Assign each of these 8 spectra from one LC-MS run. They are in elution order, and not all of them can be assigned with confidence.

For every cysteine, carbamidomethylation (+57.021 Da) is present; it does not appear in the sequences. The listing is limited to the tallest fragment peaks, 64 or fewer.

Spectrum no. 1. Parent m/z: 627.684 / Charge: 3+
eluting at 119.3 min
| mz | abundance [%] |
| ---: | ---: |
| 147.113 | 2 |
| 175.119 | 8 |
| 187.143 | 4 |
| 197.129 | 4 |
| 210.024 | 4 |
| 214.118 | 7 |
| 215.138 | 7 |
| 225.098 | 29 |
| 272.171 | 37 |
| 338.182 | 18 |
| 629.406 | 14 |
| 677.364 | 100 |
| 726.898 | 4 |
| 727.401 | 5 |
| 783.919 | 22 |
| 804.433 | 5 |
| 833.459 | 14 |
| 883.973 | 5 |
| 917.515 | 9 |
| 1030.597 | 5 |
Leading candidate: ITVNVPSAGRIPGGASVER with an M+1 precursor, 90%
Intensity explained: 59%
Organism: Pseudomonas putida
Residues whose order the peaks leave open: P6-E18
Peak identities: 175.119 y1; 187.143 a2; 197.129 b2-H2O; 214.118 int. VN; 215.138 b2; 677.364 y14++; 726.898 y15++; 727.401 y15++ iso1; 783.919 y16++; 833.459 y17++; 883.973 y18++

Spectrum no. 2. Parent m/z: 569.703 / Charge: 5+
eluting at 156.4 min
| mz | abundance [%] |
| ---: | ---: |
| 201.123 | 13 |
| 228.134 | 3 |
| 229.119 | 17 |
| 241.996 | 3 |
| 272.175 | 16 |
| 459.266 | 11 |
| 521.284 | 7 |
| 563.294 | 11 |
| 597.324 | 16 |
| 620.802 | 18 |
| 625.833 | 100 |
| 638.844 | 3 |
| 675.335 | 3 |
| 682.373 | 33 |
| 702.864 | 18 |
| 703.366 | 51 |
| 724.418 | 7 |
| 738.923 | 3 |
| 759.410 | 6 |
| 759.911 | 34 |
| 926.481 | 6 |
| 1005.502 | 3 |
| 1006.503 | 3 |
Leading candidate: VETATADALHCVVIIGGPLSDHKGINR with an M+1 precursor, 90%
Intensity explained: 55%
Organism: Pseudomonas putida
Residues whose order the peaks leave open: V1-E2, T3-V13, G17-L19, S20-D21, H22-K23, G24-R27
Peak identities: 201.123 a2; 228.134 int. IN; 229.119 b2; 459.266 y4; 597.324 y11++; 625.833 y12++; 675.335 b13-H2O++; 682.373 y13++; 724.418 y6; 738.923 y14++; 926.481 y8

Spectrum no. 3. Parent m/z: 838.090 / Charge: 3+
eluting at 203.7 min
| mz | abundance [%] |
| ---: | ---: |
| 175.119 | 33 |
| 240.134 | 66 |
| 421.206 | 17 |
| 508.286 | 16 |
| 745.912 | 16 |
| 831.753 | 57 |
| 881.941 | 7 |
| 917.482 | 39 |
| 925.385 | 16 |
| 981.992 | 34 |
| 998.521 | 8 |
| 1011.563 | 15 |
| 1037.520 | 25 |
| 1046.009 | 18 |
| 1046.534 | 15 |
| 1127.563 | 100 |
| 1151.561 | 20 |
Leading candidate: EKYQEDLDITHQLFKDFVSR with an M+1 precursor, 90%
Intensity explained: 87%
Organism: Pseudomonas putida
Residues whose order the peaks leave open: E1-K2, D6-D8, I9-Q12, L13-D16, F17-S19
Peak identities: 175.119 y1; 240.134 b2-H2O; 421.206 b3; 508.286 y4; 745.912 y12++; 831.753 p-H2O+++; 917.482 y15++; 981.992 y16++; 1011.563 y8; 1037.520 y17-NH3++; 1046.009 y17++; 1127.563 y18++

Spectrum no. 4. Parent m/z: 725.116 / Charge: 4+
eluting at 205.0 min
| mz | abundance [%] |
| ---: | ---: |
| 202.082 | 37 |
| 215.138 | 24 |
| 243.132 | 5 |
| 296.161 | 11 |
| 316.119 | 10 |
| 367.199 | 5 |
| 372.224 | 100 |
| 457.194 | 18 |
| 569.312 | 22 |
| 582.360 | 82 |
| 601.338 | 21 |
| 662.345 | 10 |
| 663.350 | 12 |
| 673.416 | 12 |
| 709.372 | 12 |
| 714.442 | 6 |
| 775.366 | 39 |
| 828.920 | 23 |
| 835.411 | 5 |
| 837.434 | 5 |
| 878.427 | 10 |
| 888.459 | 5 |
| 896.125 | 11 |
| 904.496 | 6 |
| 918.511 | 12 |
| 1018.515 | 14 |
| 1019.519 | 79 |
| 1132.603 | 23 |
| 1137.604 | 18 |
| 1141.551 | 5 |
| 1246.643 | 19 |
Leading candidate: LSDVLSGYIDPDDNIAAPTEEVPIPGAK with an M+1 precursor, 55%
Peak identities: 372.224 y4; 457.194 int. PTEE; 569.312 y11++; 582.360 y6; 835.411 b8; 1137.604 y11; 1141.551 y22++

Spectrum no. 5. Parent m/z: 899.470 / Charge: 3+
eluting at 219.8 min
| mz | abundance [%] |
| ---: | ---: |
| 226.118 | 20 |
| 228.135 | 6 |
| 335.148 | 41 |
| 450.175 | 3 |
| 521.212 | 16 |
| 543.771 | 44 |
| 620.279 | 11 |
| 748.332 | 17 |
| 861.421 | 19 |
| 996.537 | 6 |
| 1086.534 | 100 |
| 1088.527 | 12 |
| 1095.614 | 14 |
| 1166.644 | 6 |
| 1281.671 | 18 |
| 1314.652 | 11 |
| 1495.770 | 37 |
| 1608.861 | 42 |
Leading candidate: GAVAALVEREVADVDLPQLQVADCR with an M+2 precursor, 99%
Intensity explained: 97%
Organism: Pseudomonas putida
Residues whose order the peaks leave open: G1-V3, A4-E10, P17-Q18, C24-R25
Peak identities: 226.118 int. PQ; 228.135 b3; 335.148 y2; 450.175 y3; 521.212 y4; 543.771 y9++; 620.279 y5; 748.332 y6; 861.421 y7; 996.537 b10; 1086.534 y9; 1095.614 b11; 1166.644 b12; 1281.671 b13; 1314.652 y11; 1495.770 b15; 1608.861 b16

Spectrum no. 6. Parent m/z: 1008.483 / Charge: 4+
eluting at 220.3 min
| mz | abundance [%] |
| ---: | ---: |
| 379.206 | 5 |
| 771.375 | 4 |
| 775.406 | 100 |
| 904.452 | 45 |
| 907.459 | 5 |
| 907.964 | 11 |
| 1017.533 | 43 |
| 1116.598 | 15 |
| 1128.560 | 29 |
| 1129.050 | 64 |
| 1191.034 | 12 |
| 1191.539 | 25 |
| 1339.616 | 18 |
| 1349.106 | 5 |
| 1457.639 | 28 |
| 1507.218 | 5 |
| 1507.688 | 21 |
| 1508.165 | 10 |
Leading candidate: DAGYSGSVGFRPGRVDASQEQTDVESFAVLEPLADGFR with an M+1 precursor, 20%; alternatively DAGYSGSVGFRPGRVDASQEQ(deam)TDVESFAVLEPLADGFR, 15%; alternatively DAGYSGSVGFRPGRVDASQ(deam)EQTDVESFAVLEPLADGFR, 15%
Peak identities for the first candidate: 379.206 y3; 775.406 y7; 904.452 y8; 1017.533 y9; 1116.598 y10; 1191.034 b23++; 1191.539 b23++ iso1

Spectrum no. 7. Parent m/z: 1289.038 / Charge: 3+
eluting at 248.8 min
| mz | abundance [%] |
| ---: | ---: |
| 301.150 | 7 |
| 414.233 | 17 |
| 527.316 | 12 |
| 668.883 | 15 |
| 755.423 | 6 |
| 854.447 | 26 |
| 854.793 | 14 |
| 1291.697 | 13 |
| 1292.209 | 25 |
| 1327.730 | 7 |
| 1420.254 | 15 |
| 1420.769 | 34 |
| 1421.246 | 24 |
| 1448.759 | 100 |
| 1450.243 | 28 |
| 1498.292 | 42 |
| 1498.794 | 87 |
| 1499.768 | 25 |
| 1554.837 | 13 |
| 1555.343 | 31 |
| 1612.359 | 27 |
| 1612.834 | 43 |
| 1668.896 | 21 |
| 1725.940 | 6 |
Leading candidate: ATQLLLDIVGGEAGPVVEAVSEQHLPQVAPVTLRAER with an M+2 precursor, 80%; alternatively ATQLILDIVGGEAGPIVEAVSEQHLPNVAPVTLRAER with an M+2 precursor, 5%
Peak identities for the first candidate: 301.150 b3; 414.233 b4; 527.316 b5; 668.883 y12++; 755.423 b7; 1291.697 y24++; 1292.209 y24++ iso1; 1420.254 y27++; 1448.759 y28++; 1498.292 y29++; 1498.794 y29++ iso1; 1554.837 y30++; 1555.343 y30++ iso1; 1612.359 y31++; 1668.896 y32++

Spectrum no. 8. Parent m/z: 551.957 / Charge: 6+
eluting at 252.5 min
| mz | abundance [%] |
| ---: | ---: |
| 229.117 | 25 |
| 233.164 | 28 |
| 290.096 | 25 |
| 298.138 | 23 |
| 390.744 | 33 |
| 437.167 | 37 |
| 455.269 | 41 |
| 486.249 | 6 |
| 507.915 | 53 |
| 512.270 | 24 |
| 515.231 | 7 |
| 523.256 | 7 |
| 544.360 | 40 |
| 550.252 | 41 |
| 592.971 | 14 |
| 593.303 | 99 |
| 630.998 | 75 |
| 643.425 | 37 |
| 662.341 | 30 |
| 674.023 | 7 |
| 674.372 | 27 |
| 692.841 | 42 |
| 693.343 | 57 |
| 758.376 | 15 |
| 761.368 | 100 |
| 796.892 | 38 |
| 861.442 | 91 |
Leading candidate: FSSDLLPVIDSLELALAHSSADDEHVKQIR with an M+1 precursor, 90%
Intensity explained: 69%
Organism: Pseudomonas putida
Residues whose order the peaks leave open: F1-D4, L6-L14, A15-L16, S19-D23, K27-R30
Peak identities: 229.117 int. DL; 290.096 int. SSD; 390.744 y6++; 437.167 b4; 455.269 y7++; 507.915 y13+++; 512.270 int. PVIDS; 544.360 y4; 550.252 b5; 592.971 y16+++; 593.303 y16+++ iso1; 643.425 y5; 692.841 y12++; 693.343 y12++ iso1; 761.368 y13++; 796.892 y14++

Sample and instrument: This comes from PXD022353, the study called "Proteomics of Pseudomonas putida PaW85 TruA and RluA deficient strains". Organism(s): Pseudomonas putida KT2440. The sample: strain: PaW85 (KT2440 isogenic); material: whole cells; genotype: wild type; medium: M9 glucose + casamino acids; time: mid-log phase. The proteins had been digested by trypsin. Instrument of acquisition: LTQ Orbitrap XL.